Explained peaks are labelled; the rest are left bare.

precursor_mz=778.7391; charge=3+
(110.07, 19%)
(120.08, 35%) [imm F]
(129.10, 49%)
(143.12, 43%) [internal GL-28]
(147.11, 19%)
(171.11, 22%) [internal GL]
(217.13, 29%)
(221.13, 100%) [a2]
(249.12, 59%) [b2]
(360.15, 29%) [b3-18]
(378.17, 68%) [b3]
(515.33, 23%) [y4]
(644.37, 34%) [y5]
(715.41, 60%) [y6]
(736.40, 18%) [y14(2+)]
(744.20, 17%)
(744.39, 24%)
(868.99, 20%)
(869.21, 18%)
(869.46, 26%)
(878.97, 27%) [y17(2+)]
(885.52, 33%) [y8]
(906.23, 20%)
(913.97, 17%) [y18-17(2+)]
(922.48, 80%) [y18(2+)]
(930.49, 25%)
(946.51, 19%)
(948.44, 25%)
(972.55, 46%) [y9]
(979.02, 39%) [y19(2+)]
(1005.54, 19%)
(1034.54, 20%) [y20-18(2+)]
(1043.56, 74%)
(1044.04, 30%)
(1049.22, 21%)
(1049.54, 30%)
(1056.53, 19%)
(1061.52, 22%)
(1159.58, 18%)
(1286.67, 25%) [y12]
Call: TFEISGLDGKNEASGLAELLNR - 99%
Modifications: none; Source protein: SecDF P1 head subdomain domain-containing protein (Amuc_2142, B2UPS2); Location: 112-133; Observed mass: 2333.195 Da

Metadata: This sample is of Akkermansia muciniphila ATCC BAA-835 origin. Conditions of this sample: strain: MucT (ATCC BAA-835); material: cells; medium: basal medium; treatment: vehicle control; time: 21 h. The digesting enzyme was trypsin. Fragmentation was carried out by HCD, with Orbitrap Exploris 480 as the instrument.